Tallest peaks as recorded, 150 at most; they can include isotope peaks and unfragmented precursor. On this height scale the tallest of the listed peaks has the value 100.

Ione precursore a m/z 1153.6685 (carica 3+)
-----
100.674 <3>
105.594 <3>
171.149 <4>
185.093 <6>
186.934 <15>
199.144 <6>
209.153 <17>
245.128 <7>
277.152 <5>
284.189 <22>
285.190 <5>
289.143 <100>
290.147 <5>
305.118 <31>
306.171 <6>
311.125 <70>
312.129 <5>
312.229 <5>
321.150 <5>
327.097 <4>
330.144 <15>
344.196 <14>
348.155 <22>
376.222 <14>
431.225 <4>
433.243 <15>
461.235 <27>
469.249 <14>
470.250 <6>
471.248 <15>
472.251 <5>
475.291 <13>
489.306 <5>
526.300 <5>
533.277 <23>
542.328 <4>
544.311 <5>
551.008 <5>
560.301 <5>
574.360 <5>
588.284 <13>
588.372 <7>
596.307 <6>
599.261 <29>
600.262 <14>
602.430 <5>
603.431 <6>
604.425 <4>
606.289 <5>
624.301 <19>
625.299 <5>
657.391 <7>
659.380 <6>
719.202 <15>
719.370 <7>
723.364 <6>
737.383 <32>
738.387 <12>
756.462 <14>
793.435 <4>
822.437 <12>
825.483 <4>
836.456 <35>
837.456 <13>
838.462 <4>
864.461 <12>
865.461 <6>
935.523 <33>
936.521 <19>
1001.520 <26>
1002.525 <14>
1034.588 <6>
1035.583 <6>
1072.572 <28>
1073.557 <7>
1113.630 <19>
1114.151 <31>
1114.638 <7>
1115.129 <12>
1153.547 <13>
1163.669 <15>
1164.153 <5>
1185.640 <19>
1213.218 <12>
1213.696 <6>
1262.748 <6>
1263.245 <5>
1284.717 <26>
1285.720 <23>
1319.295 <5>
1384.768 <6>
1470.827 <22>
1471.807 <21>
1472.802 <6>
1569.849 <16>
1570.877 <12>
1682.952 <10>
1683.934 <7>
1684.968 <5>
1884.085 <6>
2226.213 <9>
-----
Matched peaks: no ion series assigned
Candidate peptides: unidentified
Precursor neutral mass: 3457.984 Da

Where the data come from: The sample was sourced from Vibrio cholerae O1 biovar El Tor str. N16961. The sample: material: cell lysate immunoprecipitate; genotype: wild type with SPA-tagged vcdP over-expression plasmid; treatment: anti-FLAG pull-down; medium: LB; time: mid-log phase. For digestion, trypsin was used. Fragment spectra were generated by HCD and measured on Q Exactive Plus.